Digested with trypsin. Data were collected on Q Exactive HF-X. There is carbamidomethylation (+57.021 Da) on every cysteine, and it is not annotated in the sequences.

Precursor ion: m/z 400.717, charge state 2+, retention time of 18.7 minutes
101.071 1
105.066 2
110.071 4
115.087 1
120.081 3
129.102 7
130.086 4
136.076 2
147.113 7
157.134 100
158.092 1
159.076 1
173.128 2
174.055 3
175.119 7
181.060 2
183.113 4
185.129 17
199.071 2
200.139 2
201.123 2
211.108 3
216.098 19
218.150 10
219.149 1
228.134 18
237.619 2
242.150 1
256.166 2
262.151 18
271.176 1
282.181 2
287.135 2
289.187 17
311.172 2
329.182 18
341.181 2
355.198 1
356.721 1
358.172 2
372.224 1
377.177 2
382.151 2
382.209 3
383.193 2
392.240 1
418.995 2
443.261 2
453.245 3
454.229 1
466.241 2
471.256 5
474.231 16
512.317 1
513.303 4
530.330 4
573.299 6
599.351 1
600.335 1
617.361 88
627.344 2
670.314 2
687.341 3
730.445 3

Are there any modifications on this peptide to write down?
The answer is no.

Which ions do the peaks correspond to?
175.119 y1 | 262.151 y2 | 377.177 y3 | 474.231 y4 | 237.619 y4^2 | 573.299 y5 | 687.341 y6 | 228.134 b2 | 158.092 y1-NH3 | 670.314 y6-NH3 | 211.108 b2-NH3 | 200.139 a2

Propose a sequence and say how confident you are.
LNVPDSR
Estimated probability: 99%

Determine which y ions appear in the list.
y1, y2, y3, y4, y5 and y6.

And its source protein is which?
Phosphoribosylglycinamide formyltransferase 2 (purT, P95197, Mycobacterium tuberculosis), residues 412 to 418.

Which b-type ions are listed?
b2.

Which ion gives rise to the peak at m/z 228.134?
m/z: 228.134 | Ion: b2 | Description: the first 2 residues (LN), charge 1+